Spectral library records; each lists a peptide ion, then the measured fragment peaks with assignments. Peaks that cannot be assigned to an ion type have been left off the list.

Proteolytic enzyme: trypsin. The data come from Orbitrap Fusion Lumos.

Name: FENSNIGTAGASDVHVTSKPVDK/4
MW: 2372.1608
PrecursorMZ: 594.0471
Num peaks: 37
110.071 6 immonium H
120.081 50 immonium F
129.102 5 y1-H2O
147.112 4 y1
202.082 14 int NS
237.135 7 int VH
249.123 31 a2
262.140 12 y2
277.118 20 b2
316.124 9 int NSN
331.125 4 int ENS
391.162 5 b3
429.209 4 int NSNI
458.261 32 y4
478.193 4 b4
586.353 5 y5
592.232 23 b5
673.384 7 y6
705.318 4 b6
745.313 5 b7-NH3
774.437 30 y7
845.376 11 b8-H2O
873.503 23 y8
939.481 5 y19-H2O 2+
1010.561 35 y9
1109.630 24 y10
1224.659 6 y11
1311.686 33 y12
1382.722 17 y13
1421.735 13 y14-H2O
1439.745 100 y14
1510.784 46 y15
1593.803 4 y16-H2O
1611.830 15 y16
1650.842 70 y17-H2O
1668.854 20 y17
1763.928 16 y18-H2O
Assignment confidence: confident, 99%